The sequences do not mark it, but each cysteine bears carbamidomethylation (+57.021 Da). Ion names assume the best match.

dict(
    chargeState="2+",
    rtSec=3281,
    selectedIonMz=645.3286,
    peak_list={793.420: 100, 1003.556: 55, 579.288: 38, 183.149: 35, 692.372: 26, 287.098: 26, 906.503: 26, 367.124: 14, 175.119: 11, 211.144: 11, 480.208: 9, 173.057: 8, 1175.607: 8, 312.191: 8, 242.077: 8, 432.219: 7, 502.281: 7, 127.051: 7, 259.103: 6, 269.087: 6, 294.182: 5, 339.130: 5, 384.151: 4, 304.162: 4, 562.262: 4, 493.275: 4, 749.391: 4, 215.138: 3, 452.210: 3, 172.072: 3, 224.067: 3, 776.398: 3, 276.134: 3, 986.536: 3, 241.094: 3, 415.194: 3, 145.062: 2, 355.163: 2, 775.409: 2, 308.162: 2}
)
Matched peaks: 145.062 (internal-GN[+0.9840]-CO) | 172.072 (b(2)) | 173.057 (internal-GN[+0.9840]) | 175.119 (y(1)) | 183.149 (internal-PI-CO) | 211.144 (internal-PI) | 215.138 (internal-IT) | 259.103 (a(3)) | 269.087 (b(3)-H2O) | 276.134 (internal-FQ) | 287.098 (b(3)) | 294.182 (internal-PIT-H2O) | 304.162 (y(2)) | 312.191 (internal-PIT) | 367.124 (b(4)-NH3) | 384.151 (b(4)) | 415.194 (y(3)-NH3) | 432.219 (y(3)) | 480.208 (b(5)-NH3) | 493.275 (y(8)-H2O++) | 502.281 (y(8)++) | 562.262 (y(4)-NH3) | 579.288 (y(4)) | 692.372 (y(5)) | 775.409 (y(6)-H2O) | 776.398 (y(6)-NH3) | 793.420 (y(6)) | 906.503 (y(7)) | 986.536 (y(8)-NH3) | 1003.556 (y(8)) | 1175.607 (y(10))
What it could be:
- NGN[+0.9840]PITIFQER (weak, 50%)
- N[+0.9840]GNPITIFQER (weak, 50%)
Protein match: Glyceraldehyde-3-phosphate dehydrogenase (GAPDH, P04406); Species: Homo sapiens; Neutral mass: 1288.643 Da

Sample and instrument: Origin (species): Homo sapiens. The sample: clinical group: histologically normal; time: adult; material: monocytes; extract: basic reversed-phase peptide fractionation; method: basic reversed-phase fractionation, LTQ Orbitrap Elite; fraction: 11. Peptides were fragmented with HCD.